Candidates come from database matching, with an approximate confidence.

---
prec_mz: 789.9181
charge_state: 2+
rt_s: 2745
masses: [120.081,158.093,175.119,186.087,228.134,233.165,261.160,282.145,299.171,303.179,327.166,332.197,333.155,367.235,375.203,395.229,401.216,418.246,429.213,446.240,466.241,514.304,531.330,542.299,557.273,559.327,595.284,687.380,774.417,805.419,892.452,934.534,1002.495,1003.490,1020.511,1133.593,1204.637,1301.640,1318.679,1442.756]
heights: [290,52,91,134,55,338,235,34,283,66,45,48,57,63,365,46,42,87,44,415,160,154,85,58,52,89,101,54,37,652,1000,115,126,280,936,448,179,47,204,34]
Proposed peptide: FLNALQSPIEYQR
How sure: 0.99
Chemical formula: C72H111N19O21 | Share of listed intensity explained: 91% | Backbone bonds with an ion: 10 of 12 | Neutral mass: 1577.822 Da
Marked peaks: 120.08: imm(F) | 158.09: y1-NH3 | 175.12: y1 | 186.09: internal-NA | 228.13: internal-LN | 233.17: a2 | 261.16: b2 | 299.17: internal-LNA | 303.18: y2 | 375.20: b3 | 418.25: a4 | 429.21: b4-NH3 | 446.24: b4 | 466.24: y3 | 531.33: a5 | 542.30: b5-NH3 | 559.33: b5 | 595.28: y4 | 687.38: b6 | 774.42: b7 | 805.42: y6 | 892.45: y7 | 1002.50: y8-H2O | 1003.49: y8-NH3 | 1020.51: y8 | 1133.59: y9 | 1204.64: y10 | 1301.64: y11-NH3 | 1318.68: y11

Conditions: The sample analysed here came from Homo sapiens. Frag. method: HCD.